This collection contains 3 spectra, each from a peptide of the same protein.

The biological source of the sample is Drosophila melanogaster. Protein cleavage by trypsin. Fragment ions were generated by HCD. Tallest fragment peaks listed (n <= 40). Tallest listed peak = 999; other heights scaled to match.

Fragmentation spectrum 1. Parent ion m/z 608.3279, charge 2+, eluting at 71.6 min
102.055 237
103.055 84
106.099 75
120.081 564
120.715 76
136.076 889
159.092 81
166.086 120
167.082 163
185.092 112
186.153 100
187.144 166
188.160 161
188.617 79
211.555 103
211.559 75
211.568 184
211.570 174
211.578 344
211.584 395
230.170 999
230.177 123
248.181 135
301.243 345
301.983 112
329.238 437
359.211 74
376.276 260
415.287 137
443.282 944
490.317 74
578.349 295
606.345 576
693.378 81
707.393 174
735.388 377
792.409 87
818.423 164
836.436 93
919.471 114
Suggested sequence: (+229.16)-VNYETTLF
Est. probability: 0.99
Identified fragments:
166.086: y1
329.238: b1
443.282: b2
606.345: b3
735.388: b4
836.436: b5
818.423: b5-H2O
919.471: b6-H2O
301.243: a1
415.287: a2
578.349: a3
707.393: a4
102.055: Imm-E
120.081: Imm-F
136.076: Imm-Y
230.170: whole tag

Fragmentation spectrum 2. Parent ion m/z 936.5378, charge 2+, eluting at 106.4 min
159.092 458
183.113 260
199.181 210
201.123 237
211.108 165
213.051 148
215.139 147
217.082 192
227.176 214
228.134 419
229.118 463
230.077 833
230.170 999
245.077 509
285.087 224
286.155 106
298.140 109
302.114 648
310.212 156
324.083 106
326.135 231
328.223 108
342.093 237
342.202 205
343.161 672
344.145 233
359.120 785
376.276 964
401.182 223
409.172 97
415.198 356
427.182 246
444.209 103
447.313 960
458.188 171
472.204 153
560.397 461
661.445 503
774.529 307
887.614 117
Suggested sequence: INDEVWDLLLTLAK(+229.16)
Est. probability: 0.99
Identified fragments:
376.276: y1
447.313: y2
560.397: y3
661.445: y4
774.529: y5
887.614: y6
228.134: b2
343.161: b3
472.204: b4
211.108: b2-NH3
326.135: b3-NH3
444.209: a4
310.212: int(LLT-H2O)
328.223: int(LLT)
342.202: int(DLL)
344.145: int(DEV)
359.120: int(NDE)
401.182: int(VWD)
415.198: int(EVW)
458.188: int(NDEV)
159.092: Imm-W
230.170: whole tag

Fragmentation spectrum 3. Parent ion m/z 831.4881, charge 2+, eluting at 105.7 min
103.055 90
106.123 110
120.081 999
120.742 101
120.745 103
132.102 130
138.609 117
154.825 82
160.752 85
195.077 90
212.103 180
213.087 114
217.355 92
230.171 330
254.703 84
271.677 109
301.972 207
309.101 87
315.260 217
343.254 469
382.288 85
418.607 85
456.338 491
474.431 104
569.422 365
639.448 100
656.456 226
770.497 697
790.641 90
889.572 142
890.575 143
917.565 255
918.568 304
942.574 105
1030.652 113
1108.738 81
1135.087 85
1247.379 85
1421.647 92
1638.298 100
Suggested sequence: (+229.16)-ILLSNFLAQTEAL
Est. probability: 0.99
Identified fragments:
132.102: y1
343.254: b1
456.338: b2
569.422: b3
656.456: b4
770.497: b5
917.565: b6
1030.652: b7
315.260: a1
889.572: a6
120.081: Imm-F
230.171: whole tag
890.575: a6 isotope

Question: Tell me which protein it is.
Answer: Glucose-6-phosphate isomerase (Pgi, P52029).

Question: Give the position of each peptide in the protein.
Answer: INDEVWDLLLTLAK (65-78), VNYETTLF (203-210), ILLSNFLAQTEAL (428-440).

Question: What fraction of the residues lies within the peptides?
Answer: Coverage by residue: 35 of 558 (6%).